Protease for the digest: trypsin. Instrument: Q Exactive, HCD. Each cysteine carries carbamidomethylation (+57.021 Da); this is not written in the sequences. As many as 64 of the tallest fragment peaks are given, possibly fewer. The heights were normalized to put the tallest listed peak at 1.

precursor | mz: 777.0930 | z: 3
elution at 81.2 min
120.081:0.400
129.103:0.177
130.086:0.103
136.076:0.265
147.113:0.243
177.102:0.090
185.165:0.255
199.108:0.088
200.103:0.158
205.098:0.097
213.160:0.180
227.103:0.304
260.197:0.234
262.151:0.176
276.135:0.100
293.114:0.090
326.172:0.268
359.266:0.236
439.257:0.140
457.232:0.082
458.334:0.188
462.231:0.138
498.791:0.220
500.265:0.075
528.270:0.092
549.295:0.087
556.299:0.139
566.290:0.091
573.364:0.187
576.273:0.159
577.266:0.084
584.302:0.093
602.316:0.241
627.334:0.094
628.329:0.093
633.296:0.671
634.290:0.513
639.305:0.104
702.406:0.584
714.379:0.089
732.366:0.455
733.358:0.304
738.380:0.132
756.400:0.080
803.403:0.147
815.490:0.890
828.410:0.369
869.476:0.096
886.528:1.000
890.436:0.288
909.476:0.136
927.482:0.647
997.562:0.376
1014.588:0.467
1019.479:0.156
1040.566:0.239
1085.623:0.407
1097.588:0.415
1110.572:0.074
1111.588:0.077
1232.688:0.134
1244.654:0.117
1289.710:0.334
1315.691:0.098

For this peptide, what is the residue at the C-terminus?
K = lysine.

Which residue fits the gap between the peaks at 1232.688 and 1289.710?
Delta = 57.022; match: glycine (G) (residue mass 57.021).

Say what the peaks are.
y1 +K	147.113
y2 +I	260.197
y3 +V	359.266
y4 +V	458.334
y5 +D	573.364
y6 +E	702.406
y7 +L	815.490
y8 +A	886.528
y9 +Q	1014.588
y10 +A	1085.623
y11 +F	1232.688
y12 +G	1289.710
b6	602.316
b8 +PE	828.410
b9 +V	927.482
b10 +I	1040.566
b11 +G	1097.588
b11^2	549.295
b12 +F	1244.654
b13 +A	1315.691
y1-18	129.103
y1-17	130.086
y9-17	997.562
y9-18^2	498.791
b4-17^2	199.108
b6-18	584.302
b9-18	909.476
internal GF-28	177.102
internal VI-28	185.165
internal AQ	200.103
internal GF	205.098
internal VI	213.160
internal PE	227.103
internal GFA	276.135
internal PEV	326.172
internal PEVI	439.257
internal LEDV	457.232
immonium F	120.081

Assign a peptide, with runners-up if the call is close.
  GKLDSTPEVIGFAQALEDVVIK (very strong, 99%)

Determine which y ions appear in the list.
y1, y2, y3, y4, y5, y6, y7, y8, y9, y10, y11 and y12.

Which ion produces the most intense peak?
That peak, m/z 886.528, is y8: the last 8 residues (ALEDVVIK), charge 1+.

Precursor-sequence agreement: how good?
Computed m/z 777.0932, giving -0.2 ppm error.

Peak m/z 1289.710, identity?
Ion: y12. m/z: 1289.710. Corresponds to the last 12 residues (GFAQALEDVVIK), charge 1+.